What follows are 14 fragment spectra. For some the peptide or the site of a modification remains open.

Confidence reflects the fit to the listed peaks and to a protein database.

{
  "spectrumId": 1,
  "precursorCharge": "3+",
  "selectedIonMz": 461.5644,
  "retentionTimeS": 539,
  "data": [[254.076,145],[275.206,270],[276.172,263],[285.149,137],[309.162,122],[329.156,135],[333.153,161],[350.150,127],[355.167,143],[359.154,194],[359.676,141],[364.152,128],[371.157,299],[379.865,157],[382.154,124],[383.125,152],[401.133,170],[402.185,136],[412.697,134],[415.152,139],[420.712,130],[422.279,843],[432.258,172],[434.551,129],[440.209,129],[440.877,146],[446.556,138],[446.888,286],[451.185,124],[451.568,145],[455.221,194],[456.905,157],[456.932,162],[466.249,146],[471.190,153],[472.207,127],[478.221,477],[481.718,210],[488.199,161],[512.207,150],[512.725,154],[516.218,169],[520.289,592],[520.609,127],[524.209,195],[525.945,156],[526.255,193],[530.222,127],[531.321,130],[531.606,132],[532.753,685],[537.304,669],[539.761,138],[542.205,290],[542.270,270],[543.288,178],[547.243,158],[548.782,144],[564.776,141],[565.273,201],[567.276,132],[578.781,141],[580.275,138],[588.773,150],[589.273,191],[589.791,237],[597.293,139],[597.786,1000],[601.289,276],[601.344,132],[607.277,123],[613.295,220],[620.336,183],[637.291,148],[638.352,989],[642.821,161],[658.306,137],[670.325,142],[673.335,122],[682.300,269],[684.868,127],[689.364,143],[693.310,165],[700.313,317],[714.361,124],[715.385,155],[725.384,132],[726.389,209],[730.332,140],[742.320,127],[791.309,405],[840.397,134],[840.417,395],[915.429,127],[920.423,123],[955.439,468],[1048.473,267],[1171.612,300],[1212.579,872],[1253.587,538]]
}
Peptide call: (cam)-LEKDDSTDFKK (0.65) or LE(cam)KDDSTDFKK (0.05)
Localization is not certain.
Precursor neutral mass: 1381.671 Da
Interpreted peaks (top candidate): [(597.786, "y10-H2O²⁺"), (638.352, "y5"), (1212.579, "y10"), (422.279, "y3"), (537.304, "y4"), (478.221, "y8²⁺"), (955.439, "y8"), (840.417, "y7"), (275.206, "y2"), (542.270, "y9²⁺"), (359.154, "KDD internal"), (526.255, "b4-NH3"), (620.336, "y5-H2O"), (488.199, "EKDD internal"), (658.306, "b5"), (725.384, "y6"), (420.712, "y7²⁺"), (364.152, "TDF internal"), (472.207, "b8-H2O²⁺"), (451.185, "STDF internal")]

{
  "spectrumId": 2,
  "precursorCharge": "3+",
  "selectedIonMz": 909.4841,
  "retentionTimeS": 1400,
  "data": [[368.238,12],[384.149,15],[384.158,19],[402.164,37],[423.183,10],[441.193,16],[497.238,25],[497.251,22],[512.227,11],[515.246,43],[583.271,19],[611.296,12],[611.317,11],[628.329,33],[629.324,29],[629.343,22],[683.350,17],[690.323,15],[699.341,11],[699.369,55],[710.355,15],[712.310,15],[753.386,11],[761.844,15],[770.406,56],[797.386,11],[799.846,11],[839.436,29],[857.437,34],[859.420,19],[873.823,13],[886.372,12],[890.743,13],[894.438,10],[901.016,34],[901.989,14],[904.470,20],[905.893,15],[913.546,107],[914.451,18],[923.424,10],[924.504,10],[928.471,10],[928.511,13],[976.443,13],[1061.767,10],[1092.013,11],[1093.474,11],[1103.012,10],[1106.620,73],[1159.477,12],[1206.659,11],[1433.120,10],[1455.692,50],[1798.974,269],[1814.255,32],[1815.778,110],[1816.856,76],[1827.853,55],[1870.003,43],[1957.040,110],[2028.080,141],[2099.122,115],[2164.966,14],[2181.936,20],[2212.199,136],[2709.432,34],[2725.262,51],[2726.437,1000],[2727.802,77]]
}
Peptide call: (cam)-GAESILAASAPPQHQERPGAVAIGSVR (0.20) or GAE(cam)SILAASAPPQHQERPGAVAIGSVR (0.15)
Localization is not certain.
Precursor neutral mass: 2725.430 Da
Interpreted peaks (top candidate): [(2726.437, "precursor"), (1798.974, "y17"), (2028.080, "y20"), (2212.199, "y22"), (2099.122, "y21"), (1957.040, "y19"), (770.406, "b8"), (699.369, "b7"), (1870.003, "y18"), (515.246, "b5"), (402.164, "b4"), (857.437, "b9"), (628.329, "b6"), (839.436, "b9-H2O"), (497.238, "b5-H2O"), (384.149, "b4-H2O"), (1206.659, "y24²⁺"), (928.471, "b10")]

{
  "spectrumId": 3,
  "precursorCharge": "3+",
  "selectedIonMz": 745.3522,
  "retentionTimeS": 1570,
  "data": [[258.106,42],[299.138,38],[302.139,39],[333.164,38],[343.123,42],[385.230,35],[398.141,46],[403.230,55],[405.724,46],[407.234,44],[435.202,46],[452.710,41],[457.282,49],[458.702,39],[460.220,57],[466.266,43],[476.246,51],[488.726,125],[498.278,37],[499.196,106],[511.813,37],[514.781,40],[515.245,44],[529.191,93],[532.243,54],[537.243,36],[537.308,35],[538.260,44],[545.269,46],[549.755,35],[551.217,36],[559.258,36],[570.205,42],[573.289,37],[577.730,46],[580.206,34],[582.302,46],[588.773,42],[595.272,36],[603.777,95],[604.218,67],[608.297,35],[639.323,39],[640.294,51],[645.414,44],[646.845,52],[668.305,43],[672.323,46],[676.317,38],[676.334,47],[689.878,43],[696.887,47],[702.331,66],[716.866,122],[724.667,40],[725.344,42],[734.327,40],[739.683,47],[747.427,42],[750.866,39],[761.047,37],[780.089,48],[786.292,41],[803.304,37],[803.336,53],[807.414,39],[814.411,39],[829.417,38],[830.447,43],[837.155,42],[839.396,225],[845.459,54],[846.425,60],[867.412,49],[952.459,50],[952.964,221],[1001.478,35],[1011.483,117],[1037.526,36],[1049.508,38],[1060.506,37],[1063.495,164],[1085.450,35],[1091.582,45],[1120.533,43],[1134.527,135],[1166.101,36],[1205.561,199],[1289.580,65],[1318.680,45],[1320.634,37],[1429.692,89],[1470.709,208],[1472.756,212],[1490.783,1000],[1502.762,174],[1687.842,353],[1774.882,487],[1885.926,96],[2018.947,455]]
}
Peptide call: (cam)-SADESGQALLAASHYASDEVR (0.50) or SAD(cam)ESGQALLAASHYASDEVR (0.15)
Localization is not certain.
Precursor neutral mass: 2233.035 Da
Interpreted peaks (top candidate): [(1774.882, "y17"), (2018.947, "y19"), (1687.842, "y16"), (839.396, "y7"), (1205.561, "y11"), (1502.762, "y14"), (1063.495, "y9"), (1134.527, "y10"), (488.726, "y8²⁺"), (1011.483, "b10-H2O"), (1885.926, "y18-H2O"), (529.191, "b5-H2O"), (604.218, "b6"), (403.230, "y3"), (532.243, "y9²⁺"), (952.459, "y18²⁺"), (676.334, "y6"), (739.683, "precursor-NH3³⁺"), (786.292, "b8-NH3"), (807.414, "y15-NH3²⁺"), (803.304, "b8"), (559.258, "y10-NH3²⁺"), (1001.478, "y19-NH3²⁺")]

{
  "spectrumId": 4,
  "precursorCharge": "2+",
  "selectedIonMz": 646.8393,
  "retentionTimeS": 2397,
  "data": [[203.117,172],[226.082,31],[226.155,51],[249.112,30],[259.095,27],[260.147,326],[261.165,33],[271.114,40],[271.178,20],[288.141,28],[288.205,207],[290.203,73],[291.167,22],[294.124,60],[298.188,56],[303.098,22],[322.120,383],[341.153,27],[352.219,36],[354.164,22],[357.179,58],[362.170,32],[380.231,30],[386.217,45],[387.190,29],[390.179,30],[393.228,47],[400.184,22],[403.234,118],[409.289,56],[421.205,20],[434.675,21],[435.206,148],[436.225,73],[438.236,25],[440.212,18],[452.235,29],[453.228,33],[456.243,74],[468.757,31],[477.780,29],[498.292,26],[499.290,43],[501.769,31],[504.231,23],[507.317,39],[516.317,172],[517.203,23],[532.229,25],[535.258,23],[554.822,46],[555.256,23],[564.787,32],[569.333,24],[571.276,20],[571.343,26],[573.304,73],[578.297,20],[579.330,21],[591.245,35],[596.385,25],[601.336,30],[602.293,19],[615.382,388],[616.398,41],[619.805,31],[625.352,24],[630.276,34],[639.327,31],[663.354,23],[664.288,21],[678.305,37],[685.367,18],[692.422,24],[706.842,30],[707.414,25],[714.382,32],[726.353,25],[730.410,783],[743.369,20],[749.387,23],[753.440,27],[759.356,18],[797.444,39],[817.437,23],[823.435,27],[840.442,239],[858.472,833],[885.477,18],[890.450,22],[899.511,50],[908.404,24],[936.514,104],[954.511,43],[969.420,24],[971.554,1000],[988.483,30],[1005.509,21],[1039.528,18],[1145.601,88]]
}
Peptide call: not identified
Precursor neutral mass: 1291.664 Da

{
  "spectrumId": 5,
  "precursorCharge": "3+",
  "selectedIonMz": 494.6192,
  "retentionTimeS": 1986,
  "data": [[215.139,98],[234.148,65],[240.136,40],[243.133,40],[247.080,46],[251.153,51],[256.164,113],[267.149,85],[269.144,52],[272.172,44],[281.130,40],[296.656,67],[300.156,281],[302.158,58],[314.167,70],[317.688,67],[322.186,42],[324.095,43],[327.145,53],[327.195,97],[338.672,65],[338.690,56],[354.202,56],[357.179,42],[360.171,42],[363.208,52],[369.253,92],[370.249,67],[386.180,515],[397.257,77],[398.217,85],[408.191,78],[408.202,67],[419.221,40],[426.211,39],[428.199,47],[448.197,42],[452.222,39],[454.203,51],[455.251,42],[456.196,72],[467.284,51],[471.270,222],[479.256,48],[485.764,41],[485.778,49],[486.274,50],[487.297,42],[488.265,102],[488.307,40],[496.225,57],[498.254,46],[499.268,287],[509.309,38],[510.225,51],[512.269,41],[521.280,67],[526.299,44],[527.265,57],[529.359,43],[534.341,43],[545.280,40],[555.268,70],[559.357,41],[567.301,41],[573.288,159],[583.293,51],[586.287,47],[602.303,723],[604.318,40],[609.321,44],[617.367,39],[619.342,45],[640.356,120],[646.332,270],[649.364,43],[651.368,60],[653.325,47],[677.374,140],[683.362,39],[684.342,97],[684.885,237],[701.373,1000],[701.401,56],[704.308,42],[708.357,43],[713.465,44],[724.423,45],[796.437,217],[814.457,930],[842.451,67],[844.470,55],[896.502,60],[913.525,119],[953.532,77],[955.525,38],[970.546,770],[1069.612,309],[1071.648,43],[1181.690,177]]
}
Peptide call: IGELVGVLVNH(cam)FK (0.70)
Precursor neutral mass: 1480.836 Da
Interpreted peaks: [(701.373, "y5"), (814.457, "y6"), (970.546, "y8"), (602.303, "y4"), (1069.612, "y9"), (300.156, "b3"), (684.885, "y12²⁺"), (913.525, "y7"), (256.164, "VGV internal"), (488.265, "y3"), (215.139, "EL-CO internal"), (684.342, "y5-NH3"), (369.253, "LVGV internal"), (456.196, "NH(cam)F internal"), (555.268, "VNH(cam)F internal"), (408.202, "VNH(cam) internal"), (521.280, "LVNH(cam) internal"), (896.502, "y7-NH3"), (485.778, "y8²⁺"), (243.133, "EL internal")]

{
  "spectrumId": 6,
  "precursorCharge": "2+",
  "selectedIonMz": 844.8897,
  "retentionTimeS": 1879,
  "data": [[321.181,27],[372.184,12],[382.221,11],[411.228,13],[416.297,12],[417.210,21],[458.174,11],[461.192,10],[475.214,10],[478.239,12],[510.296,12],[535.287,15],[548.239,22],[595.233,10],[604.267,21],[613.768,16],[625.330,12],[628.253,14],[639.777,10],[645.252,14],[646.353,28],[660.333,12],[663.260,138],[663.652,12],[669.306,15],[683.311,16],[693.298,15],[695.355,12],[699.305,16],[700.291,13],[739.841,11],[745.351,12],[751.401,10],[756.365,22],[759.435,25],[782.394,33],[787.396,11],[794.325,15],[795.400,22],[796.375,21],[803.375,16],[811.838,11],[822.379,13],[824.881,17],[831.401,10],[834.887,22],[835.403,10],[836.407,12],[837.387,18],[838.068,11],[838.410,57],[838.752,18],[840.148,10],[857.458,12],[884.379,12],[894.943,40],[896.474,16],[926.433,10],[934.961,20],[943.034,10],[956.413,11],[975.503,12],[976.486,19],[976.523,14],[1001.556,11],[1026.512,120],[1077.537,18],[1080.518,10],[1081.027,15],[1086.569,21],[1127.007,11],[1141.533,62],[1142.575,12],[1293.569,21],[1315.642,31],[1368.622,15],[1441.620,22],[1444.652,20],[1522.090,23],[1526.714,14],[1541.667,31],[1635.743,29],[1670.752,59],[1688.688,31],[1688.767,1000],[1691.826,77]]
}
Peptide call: PFESSDPFSSSSISSK (0.80)
Precursor neutral mass: 1687.765 Da
Interpreted peaks: [(1688.767, "precursor"), (663.260, "b6"), (1026.512, "y10"), (1141.533, "y11"), (782.394, "y8"), (321.181, "y3"), (548.239, "b5"), (796.375, "y15²⁺"), (1444.652, "y14"), (1368.622, "b13"), (645.252, "b6-H2O"), (695.355, "y7")]

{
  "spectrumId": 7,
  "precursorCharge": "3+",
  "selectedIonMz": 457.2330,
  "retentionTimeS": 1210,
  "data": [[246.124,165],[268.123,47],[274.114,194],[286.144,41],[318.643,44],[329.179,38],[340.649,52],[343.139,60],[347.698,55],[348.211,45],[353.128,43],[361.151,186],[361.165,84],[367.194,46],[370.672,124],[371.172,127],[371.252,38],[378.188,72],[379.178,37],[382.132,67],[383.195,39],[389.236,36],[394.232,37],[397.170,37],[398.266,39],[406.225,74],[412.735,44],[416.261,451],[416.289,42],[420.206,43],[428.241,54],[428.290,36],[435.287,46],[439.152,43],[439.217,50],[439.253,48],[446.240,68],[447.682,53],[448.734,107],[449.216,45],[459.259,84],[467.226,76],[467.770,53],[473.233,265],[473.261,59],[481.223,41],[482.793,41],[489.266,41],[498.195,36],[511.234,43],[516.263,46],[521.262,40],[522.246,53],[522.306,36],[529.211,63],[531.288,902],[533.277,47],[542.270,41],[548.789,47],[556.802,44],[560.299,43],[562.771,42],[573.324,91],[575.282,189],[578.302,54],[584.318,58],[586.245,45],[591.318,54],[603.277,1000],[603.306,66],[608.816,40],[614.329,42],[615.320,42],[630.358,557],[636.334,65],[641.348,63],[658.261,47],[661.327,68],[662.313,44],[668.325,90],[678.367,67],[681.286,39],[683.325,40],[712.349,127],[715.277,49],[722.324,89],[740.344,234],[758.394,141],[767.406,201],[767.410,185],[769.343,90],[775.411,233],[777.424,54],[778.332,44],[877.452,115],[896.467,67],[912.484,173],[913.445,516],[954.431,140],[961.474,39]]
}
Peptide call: not identified
Precursor neutral mass: 1368.677 Da

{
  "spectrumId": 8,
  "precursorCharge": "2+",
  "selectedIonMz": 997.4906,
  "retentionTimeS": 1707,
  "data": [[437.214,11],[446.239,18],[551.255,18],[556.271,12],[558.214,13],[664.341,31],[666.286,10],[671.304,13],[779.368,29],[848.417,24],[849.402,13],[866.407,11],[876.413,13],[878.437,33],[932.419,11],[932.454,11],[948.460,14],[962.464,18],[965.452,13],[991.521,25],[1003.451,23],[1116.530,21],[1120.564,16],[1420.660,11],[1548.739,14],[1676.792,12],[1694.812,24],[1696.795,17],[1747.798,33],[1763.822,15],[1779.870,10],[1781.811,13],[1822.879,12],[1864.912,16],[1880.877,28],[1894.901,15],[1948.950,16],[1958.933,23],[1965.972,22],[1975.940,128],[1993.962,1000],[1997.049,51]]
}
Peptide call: GLHEAELQQREEQAAQ(deam)R (0.45) or GLHEAELQQREEQAAQR selected as M+1 (0.20)
The 1 Da shift has two readings: isotope or deamidation.
Precursor neutral mass: 1992.967 Da
Interpreted peaks (top candidate): [(1993.962, "precursor"), (878.437, "b8"), (1116.530, "y9"), (446.239, "y4"), (1548.739, "b13"), (1420.660, "b12"), (437.214, "b4")]

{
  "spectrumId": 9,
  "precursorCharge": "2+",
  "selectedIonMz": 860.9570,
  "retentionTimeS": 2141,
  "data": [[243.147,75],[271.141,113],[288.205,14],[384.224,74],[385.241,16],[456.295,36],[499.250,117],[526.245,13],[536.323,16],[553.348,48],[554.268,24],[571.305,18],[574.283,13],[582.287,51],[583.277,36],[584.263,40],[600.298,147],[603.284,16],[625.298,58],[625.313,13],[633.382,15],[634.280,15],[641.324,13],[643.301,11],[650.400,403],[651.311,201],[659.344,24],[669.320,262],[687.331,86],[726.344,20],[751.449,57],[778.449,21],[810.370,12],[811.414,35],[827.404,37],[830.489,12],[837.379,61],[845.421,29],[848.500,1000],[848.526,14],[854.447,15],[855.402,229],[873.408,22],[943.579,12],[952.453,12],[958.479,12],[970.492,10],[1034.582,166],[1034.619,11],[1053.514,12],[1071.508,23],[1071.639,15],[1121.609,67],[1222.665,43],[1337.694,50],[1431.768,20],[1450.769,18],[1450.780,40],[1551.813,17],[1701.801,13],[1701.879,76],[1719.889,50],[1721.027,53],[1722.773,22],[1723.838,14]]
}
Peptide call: (cam)-NVLDTSWPTPPPALR (0.70)
Precursor neutral mass: 1719.899 Da
Interpreted peaks: [(848.500, "y8"), (650.400, "y6"), (669.320, "b6-H2O"), (855.402, "b7-H2O"), (1034.582, "y9"), (600.298, "b5"), (499.250, "b4"), (271.141, "b2"), (687.331, "b6"), (243.147, "a2"), (384.224, "b3"), (1121.609, "y10"), (751.449, "y7"), (582.287, "b5-H2O"), (1337.694, "y12"), (553.348, "y5"), (1222.665, "y11"), (456.295, "y4"), (583.277, "b5-NH3"), (845.421, "a7"), (1071.508, "b9"), (873.408, "b7"), (1450.769, "y13"), (536.323, "y5-NH3"), (633.382, "y6-NH3"), (288.205, "y2"), (830.489, "y8-H2O"), (1053.514, "b9-H2O"), (952.453, "b8-H2O")]

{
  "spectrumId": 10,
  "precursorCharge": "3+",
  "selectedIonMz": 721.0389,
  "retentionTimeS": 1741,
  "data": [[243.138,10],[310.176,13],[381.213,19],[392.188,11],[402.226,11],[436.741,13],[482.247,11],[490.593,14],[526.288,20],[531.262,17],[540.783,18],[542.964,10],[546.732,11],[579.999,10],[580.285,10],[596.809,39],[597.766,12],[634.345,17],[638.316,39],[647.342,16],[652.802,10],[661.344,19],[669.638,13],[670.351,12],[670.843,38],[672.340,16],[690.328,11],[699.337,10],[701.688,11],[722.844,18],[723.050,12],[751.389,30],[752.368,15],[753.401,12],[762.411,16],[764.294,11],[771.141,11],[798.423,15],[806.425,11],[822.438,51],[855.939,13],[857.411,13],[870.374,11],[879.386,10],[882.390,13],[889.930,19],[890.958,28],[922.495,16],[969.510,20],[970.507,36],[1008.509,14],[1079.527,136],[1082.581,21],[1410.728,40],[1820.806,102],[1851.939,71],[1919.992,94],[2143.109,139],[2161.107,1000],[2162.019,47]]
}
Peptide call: ELYERPPH(cam)LFAIADAAYK (0.20) or (cam)-ELYERPPHLFAIADAAYK (0.10) or ELYE(cam)RPPHLFAIADAAYK (0.05)
Localization is not certain.
Precursor neutral mass: 2160.095 Da
Interpreted peaks (top candidate): [(2161.107, "precursor"), (1079.527, "b8"), (1851.939, "b16"), (822.438, "y8"), (1410.728, "b11"), (638.316, "y6"), (596.809, "b9²⁺"), (751.389, "y7"), (890.958, "b15²⁺"), (1082.581, "y10"), (969.510, "y9"), (661.344, "b10-H2O²⁺"), (381.213, "y3"), (531.262, "b8-H2O²⁺"), (762.411, "b12²⁺"), (310.176, "y2"), (753.401, "b12-H2O²⁺"), (670.351, "b10²⁺"), (243.138, "b2")]

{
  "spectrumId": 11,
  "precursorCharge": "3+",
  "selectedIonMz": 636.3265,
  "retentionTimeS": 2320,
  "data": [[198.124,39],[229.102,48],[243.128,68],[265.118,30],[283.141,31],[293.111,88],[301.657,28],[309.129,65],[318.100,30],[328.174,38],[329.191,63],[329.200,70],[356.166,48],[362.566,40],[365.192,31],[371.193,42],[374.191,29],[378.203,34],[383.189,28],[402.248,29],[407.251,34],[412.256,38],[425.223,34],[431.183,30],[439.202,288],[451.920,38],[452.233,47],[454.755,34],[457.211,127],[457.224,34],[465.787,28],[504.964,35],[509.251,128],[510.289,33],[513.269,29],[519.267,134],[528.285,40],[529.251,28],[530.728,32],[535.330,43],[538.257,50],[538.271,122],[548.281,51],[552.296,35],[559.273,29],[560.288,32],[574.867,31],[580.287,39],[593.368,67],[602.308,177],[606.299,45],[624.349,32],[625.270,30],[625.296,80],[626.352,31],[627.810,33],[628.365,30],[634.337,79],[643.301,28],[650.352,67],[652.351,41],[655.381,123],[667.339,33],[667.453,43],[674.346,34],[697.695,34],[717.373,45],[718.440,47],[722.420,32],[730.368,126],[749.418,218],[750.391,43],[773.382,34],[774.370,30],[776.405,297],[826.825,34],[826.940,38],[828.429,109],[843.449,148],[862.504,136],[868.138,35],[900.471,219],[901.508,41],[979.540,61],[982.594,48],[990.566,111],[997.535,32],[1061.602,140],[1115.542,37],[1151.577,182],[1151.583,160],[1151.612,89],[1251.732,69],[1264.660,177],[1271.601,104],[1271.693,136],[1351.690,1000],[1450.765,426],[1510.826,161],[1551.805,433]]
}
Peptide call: C(pyrocam)LVTVSIGGHGLGAC(cam)LGPR (0.70)
Precursor neutral mass: 1905.958 Da
Interpreted peaks: [(1351.690, "y14"), (1551.805, "y16"), (1450.765, "y15"), (776.405, "y16²⁺"), (439.202, "b4-H2O"), (900.471, "y9"), (1151.577, "y12"), (602.308, "y5"), (1264.660, "y13"), (843.449, "y8"), (519.267, "y10²⁺"), (457.211, "b4"), (730.368, "y7"), (538.271, "b5-H2O"), (625.296, "b6-H2O"), (309.129, "GGHG internal"), (329.191, "y3"), (356.166, "b3"), (229.102, "a2"), (717.373, "y15-NH3²⁺"), (328.174, "a3"), (667.339, "y14-H2O²⁺"), (365.192, "IGGH internal"), (301.657, "y5²⁺")]

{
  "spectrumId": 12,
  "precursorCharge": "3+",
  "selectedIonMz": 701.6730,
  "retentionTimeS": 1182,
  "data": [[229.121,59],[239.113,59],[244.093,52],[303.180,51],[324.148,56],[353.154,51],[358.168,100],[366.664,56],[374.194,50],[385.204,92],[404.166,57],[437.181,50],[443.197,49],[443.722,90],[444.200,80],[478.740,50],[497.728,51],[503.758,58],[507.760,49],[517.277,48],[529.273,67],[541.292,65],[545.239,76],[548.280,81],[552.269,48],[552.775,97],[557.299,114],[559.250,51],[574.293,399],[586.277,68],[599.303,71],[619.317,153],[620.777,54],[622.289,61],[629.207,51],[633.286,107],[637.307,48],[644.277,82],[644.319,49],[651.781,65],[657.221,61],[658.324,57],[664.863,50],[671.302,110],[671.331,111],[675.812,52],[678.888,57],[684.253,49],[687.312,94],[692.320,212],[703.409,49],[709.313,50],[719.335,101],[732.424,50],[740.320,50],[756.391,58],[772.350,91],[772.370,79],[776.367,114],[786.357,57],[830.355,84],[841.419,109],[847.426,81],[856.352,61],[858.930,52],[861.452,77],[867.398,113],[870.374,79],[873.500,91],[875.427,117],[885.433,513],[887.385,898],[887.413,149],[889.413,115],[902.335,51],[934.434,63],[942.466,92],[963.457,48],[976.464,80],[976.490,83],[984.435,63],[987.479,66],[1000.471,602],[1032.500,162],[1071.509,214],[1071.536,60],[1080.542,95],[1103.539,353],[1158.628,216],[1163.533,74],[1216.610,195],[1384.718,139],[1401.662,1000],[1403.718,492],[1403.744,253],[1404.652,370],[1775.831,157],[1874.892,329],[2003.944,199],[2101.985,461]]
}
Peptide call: VEVGKDQEFAIDTN(-nh3)GAGGQGK (0.75)
Precursor neutral mass: 2101.997 Da
Interpreted peaks: [(887.385, "y10"), (1000.471, "y11"), (885.433, "b8"), (574.293, "y7"), (1103.539, "b10"), (1874.892, "y19"), (1071.509, "y12"), (2003.944, "y20"), (1216.610, "b11"), (1032.500, "b9"), (1775.831, "y18"), (671.302, "y8"), (385.204, "b4"), (772.350, "y9"), (444.200, "y10²⁺"), (870.374, "y10-NH3"), (229.121, "b2"), (756.391, "b7"), (517.277, "y6"), (552.269, "b10²⁺")]

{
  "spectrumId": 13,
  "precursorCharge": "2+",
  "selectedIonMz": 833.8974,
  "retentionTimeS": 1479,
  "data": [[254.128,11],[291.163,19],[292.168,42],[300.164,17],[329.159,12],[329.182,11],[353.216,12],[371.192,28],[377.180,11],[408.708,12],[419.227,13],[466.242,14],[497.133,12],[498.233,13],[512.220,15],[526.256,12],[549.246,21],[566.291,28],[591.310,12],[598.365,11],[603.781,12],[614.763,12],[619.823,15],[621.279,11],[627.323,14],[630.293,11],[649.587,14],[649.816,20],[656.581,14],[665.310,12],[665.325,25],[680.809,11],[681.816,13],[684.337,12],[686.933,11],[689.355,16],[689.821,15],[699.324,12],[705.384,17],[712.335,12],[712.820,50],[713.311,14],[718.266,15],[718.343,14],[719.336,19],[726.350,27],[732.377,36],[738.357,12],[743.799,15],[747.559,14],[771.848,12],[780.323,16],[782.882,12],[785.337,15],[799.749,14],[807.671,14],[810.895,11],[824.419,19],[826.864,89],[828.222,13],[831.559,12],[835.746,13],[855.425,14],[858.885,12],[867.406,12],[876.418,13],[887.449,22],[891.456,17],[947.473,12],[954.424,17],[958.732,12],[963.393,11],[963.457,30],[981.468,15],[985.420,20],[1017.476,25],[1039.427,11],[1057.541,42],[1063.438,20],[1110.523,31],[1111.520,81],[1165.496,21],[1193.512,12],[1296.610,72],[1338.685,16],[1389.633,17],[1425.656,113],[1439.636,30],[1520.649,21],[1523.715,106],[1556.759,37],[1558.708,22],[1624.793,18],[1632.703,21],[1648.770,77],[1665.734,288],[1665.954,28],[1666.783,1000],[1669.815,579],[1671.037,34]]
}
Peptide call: unknown
Precursor neutral mass: 1665.780 Da

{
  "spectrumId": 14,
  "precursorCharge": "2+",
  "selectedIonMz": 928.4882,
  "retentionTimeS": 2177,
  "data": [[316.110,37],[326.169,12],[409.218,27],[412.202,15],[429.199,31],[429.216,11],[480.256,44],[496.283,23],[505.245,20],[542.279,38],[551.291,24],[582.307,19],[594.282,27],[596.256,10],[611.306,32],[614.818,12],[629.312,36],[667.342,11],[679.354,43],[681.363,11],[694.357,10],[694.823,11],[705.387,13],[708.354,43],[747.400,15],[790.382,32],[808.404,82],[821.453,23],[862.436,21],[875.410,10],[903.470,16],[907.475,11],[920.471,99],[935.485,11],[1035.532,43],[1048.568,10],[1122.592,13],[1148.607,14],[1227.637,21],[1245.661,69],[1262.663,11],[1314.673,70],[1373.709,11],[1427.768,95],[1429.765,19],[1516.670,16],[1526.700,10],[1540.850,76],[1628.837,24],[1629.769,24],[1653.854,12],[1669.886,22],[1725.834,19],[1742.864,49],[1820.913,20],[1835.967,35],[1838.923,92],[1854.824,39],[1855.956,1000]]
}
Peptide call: GEELLS(-h2o)PLNLEQAAYAR (0.90)
Formula: C82H130N22O27; Share of listed intensity explained: 72%; Backbone bonds with an ion: 13 of 16; Source protein: Unconventional myosin-Ic (Myo1c, Q9WTI7); Protein positions: 362-378; Protein's organism: Mus musculus; Precursor neutral mass: 1854.962 Da
Interpreted peaks: [(1855.956, "precursor"), (1427.768, "y13"), (808.404, "y7"), (1540.850, "y14"), (1314.673, "y12"), (1245.661, "y11"), (480.256, "y4"), (679.354, "y6"), (708.354, "b7"), (1035.532, "y9"), (542.279, "b5"), (316.110, "b3"), (611.306, "b6"), (790.382, "y7-H2O"), (429.199, "b4"), (409.218, "y3"), (551.291, "y5"), (821.453, "b8"), (1669.886, "y15"), (1227.637, "y11-H2O"), (903.470, "y8-H2O"), (1148.607, "y10"), (705.387, "y13-H2O²⁺"), (614.818, "y11-NH3²⁺"), (935.485, "b9"), (1048.568, "b10")]

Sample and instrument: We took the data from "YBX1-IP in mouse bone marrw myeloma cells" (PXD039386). The sample comes from Mus musculus. The sample: material: bone marrow myeloma cells; treatment: immunoprecipitation with anti-YBX1 antibody; extract: YBX1 immunoprecipitate, in-gel trypsin digest. Protease for the digest: trypsin. Run on Q Exactive HF, fragmented with CID.